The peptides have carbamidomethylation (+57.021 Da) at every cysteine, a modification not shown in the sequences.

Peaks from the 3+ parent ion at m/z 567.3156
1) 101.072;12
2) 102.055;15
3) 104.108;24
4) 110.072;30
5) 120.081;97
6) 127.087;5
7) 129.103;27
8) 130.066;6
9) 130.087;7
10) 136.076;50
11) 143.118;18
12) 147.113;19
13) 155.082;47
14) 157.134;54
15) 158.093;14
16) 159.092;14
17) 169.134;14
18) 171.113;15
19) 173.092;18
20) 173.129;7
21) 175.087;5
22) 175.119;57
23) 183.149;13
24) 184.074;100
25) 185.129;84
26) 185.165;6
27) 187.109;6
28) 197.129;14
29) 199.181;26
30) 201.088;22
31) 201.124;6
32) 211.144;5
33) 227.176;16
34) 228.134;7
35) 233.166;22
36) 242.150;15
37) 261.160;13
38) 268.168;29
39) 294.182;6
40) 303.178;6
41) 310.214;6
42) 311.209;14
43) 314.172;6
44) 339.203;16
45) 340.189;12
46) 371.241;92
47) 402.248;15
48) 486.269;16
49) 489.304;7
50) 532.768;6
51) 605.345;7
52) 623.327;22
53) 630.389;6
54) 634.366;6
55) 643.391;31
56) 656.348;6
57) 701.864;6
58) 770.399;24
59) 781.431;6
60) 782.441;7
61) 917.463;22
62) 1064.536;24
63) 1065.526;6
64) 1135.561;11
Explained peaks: 175.119 is y1, 371.241 is y3, 486.269 is y4, 623.327 is y5, 770.399 is y6, 917.463 is y7, 1064.536 is y8, 532.768 is y8++, 1135.561 is y9, 701.864 is y12++, 185.129 is b2, 158.093 is y1-NH3, 656.348 is b12-H2O++, 157.134 is a2, 127.087 is internal PG-CO, 143.118 is internal GL-CO, 155.082 is internal PG, 169.134 is internal PV-CO, 171.113 is internal GL, 183.149 is internal LP-CO, 197.129 is internal PV, 211.144 is internal LP, 242.150 is internal GLA, 268.168 is internal LPG, 339.203 is internal ALPG, 110.072 is imm. H, 120.081 is imm. F
Leading candidate: IALPGLAFFFHDPVR
Confidence: very high, 99%
Mods: none
Calculated monoisotopic mass: 1698.9246 Da
Precursor mass error: +0.2 ppm
Intensity explained: 57%
Cleavages seen: 10 of 14
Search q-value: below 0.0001
Neutral mass: 1698.925 Da
Order not fixed by the main ion series: I1-A2, P4-L6, P13-V14

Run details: The sample is from Neurospora crassa. Sample details: strain: FGSC 2489; genotype: wild type; medium: Vogel's salts, pre-grown on 2% sucrose; treatment: D-xylose; dose: 2 mM; time: 2 minute. enzyme=trypsin. MS used: Q Exactive.